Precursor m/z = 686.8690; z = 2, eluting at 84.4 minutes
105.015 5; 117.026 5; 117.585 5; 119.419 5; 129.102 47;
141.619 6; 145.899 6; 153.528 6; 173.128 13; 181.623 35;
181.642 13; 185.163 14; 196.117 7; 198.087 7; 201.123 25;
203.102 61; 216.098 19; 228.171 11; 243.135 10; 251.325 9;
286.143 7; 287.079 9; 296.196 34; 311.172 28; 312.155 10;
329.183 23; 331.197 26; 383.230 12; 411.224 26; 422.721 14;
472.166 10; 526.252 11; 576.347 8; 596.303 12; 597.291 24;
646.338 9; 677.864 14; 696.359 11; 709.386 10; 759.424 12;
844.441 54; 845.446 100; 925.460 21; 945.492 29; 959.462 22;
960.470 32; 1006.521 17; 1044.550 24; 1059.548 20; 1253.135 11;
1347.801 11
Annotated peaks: y2 (203.10), y3 (331.20), y6 (646.34), y7 (759.42), y9 (945.49), y10 (1044.55), b2 (216.10), b3 (329.18), b2-H2O (198.09), b3-H2O (311.17), b3-NH3 (312.16), b4-NH3 (411.22), b6-H2O (596.30), b6-NH3 (597.29), b7-H2O (709.39), b9-H2O (925.46), precursor-H2O++ (677.86)
Assignment: QSIVADIESVKPS (prob. 99%)
Modified residues: none | Formula: C59H101N15O22 | Theoretical neutral mass: 1371.7246 Da | Matched intensity: 37% | Bonds covered: 7 of 12 | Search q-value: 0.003 | Measured neutral mass: 1371.723 Da | Cleavage: one end was not made by the enzyme

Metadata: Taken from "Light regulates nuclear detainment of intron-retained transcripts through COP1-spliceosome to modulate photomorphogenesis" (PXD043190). Sample: Arabidopsis thaliana. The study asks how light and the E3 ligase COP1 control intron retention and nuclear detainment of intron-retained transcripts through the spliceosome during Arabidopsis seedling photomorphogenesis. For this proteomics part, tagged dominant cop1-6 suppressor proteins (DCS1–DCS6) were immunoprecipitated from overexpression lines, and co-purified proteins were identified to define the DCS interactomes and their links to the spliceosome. The digesting enzyme was trypsin. Instrument used: Orbitrap Fusion. Fragmentation used: HCD.